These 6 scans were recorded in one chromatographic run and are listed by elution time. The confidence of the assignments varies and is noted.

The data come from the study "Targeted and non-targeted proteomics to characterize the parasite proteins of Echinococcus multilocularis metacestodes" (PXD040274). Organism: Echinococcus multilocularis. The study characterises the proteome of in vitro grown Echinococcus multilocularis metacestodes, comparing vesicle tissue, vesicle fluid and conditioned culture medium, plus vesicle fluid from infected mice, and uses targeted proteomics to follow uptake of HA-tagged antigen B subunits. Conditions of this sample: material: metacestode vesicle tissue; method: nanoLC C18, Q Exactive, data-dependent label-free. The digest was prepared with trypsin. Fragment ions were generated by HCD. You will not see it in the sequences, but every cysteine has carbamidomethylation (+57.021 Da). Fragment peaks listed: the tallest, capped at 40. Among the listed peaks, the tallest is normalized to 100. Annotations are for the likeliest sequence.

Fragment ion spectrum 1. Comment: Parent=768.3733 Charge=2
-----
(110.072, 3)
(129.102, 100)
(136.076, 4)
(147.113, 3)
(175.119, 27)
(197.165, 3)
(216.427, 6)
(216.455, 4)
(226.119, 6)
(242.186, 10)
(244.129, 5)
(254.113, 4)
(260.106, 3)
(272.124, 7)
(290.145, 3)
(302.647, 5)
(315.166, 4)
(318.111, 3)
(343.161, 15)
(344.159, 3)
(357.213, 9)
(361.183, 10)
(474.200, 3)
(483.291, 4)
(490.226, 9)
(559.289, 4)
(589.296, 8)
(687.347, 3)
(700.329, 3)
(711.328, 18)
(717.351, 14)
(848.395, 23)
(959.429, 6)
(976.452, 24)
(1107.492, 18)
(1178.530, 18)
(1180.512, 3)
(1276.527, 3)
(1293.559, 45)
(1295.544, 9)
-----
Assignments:
175.119,y1
290.145,y2
361.183,y3
490.226,y4
589.296,y5
717.351,y6
848.395,y7
976.452,y8
1107.492,y9
1178.530,y10
1293.559,y11
711.328,y12^2+
242.186,b2
357.213,b3
559.289,b5
687.347,b6
344.159,y3-NH3
700.329,y6-NH3
959.429,y8-NH3
1276.527,y11-NH3
244.129,KD internal
260.106,MQ internal
315.166,KDA internal
318.111,DAM internal
Putative peptide: IKDAMQMQVEADR selected as M+1 [0.99]
Calculated mass: 1533.7279 Da
Explained intensity: 61%

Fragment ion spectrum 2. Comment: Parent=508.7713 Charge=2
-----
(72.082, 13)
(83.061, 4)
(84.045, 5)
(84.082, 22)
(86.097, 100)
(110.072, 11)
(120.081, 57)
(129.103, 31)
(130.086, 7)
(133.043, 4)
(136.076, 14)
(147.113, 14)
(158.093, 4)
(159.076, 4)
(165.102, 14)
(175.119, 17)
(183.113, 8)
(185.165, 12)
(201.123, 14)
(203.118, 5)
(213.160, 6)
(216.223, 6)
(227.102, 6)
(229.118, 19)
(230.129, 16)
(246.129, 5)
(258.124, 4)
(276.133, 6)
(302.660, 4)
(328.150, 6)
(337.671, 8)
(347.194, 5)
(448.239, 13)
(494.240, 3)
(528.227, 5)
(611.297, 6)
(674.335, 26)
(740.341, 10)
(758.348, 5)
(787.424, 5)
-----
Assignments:
147.113,y1
347.194,y3
448.239,y4
674.335,y6
337.671,y6^2+
787.424,y7
229.118,b2
129.103,y1-H2O
130.086,y1-NH3
201.123,a2
227.102,PE internal
328.150,PET internal
528.227,PETAE internal
84.045,imm(E-H2O)
84.082,imm(K-NH3)
86.097,imm(L/I)
Putative peptide: LDLPETAEK selected as M+1 [0.99]
Calculated mass: 1014.5233 Da
Explained intensity: 55%

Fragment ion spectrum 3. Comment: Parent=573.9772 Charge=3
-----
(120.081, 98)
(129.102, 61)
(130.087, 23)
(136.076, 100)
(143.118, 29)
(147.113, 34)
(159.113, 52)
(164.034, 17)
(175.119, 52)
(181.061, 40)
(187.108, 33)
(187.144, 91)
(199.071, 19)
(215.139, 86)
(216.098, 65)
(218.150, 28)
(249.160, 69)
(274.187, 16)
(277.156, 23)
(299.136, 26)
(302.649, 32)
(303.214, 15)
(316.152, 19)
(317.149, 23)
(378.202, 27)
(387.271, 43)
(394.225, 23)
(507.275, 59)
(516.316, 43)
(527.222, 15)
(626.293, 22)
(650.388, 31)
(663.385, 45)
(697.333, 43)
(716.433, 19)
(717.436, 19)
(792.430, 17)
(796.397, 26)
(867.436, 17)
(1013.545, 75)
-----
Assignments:
147.113,y1
218.150,y2
159.113,y3^2+
650.388,y6
394.225,y7^2+
1013.545,y9
507.275,y9^2+
216.098,b2
317.149,b3
129.102,y1-H2O
130.087,y1-NH3
199.071,b2-NH3
299.136,b3-H2O
378.202,TIY internal
527.222,PEHY internal
626.293,PEHYV internal
697.333,PEHYVA internal
136.076,imm(Y)
Putative peptide: SQTIYIPEHYVAVAK selected as M+1 [0.99]
Calculated mass: 1717.9039 Da
Explained intensity: 46%

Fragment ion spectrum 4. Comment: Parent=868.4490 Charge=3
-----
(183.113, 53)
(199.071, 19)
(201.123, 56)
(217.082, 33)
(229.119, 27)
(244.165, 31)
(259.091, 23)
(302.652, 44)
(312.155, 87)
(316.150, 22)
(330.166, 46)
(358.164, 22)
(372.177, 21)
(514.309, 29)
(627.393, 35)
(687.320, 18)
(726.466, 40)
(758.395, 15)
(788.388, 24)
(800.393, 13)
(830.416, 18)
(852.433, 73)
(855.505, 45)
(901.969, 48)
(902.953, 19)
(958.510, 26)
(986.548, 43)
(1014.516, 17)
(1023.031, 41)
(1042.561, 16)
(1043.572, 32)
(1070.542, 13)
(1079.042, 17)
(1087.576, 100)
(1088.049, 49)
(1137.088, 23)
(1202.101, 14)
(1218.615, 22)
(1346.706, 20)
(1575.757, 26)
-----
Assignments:
244.165,y2
514.309,y4
627.393,y5
726.466,y6
855.505,y7
986.548,y8
1346.706,y11
1575.757,y13
788.388,y13^2+
852.433,y14^2+
901.969,y15^2+
958.510,y16^2+
1023.031,y17^2+
1137.088,y19^2+
758.395,y19^3+
830.416,y21^3+
201.123,b2
330.166,b3
687.320,b6
800.393,b7
1014.516,y17-NH3^2+
1079.042,y18-NH3^2+
183.113,b2-H2O
312.155,b3-H2O
199.071,SE-H2O internal
217.082,SE internal
229.119,EV internal
259.091,EE internal
316.150,SEV internal
358.164,EVE internal
372.177,EEL internal
Putative peptide: LSEVEELVKNDQMTMEVIRNPK selected as M+1 [0.99]
Calculated mass: 2601.3142 Da
Explained intensity: 77%

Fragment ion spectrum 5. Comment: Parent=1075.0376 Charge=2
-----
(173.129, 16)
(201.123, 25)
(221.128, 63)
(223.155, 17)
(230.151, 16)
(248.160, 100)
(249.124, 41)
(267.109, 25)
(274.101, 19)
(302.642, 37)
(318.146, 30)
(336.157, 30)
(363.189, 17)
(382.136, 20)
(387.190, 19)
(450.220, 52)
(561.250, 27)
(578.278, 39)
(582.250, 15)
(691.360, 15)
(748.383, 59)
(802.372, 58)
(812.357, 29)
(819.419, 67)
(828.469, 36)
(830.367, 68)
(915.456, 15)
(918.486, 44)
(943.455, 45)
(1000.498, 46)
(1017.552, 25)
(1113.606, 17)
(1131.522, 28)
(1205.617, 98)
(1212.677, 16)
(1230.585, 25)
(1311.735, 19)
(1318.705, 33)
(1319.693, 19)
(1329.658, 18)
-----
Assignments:
248.160,y2
363.189,y3
450.220,y4
578.278,y5
691.360,y6
748.383,y7
819.419,y8
918.486,y9
1017.552,y10
1205.617,y12
1318.705,y13
249.124,b2
336.157,b3
830.367,b7
943.455,b8
1131.522,b10
1230.585,b11
1329.658,b12
230.151,y2-H2O
561.250,y5-NH3
318.146,b3-H2O
812.357,b7-H2O
221.128,a2
802.372,a7
915.456,a8
173.129,SI-CO internal
201.123,SI internal
267.109,EH internal
382.136,DEH internal
Putative peptide: TFSIDEHIGMVVAGLQSDTK selected as M+1 [0.99]
Calculated mass: 2147.0569 Da
Explained intensity: 81%

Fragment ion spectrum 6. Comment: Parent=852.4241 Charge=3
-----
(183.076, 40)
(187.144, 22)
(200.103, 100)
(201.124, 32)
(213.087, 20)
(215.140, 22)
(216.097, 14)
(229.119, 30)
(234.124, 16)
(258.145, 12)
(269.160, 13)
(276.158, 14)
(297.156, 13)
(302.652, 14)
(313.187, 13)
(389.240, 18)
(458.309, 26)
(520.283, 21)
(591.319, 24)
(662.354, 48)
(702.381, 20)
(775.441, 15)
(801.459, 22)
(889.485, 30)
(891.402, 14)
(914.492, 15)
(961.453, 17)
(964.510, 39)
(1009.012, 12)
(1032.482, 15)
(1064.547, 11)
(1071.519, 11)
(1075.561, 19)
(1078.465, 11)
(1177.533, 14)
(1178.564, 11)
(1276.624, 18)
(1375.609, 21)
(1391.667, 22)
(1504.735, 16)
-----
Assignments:
458.309,y4
702.381,y6
801.459,y7
964.510,y8
1071.519,y18^2+
216.097,b3
297.156,b4-H2O
Putative peptide: GGTVVN[+0.9840]DDRMFLADVYVEDGIIR [0.25]; alternatively GGTVVNDDR[+0.9840]MFLADVYVEDGIIR [0.10]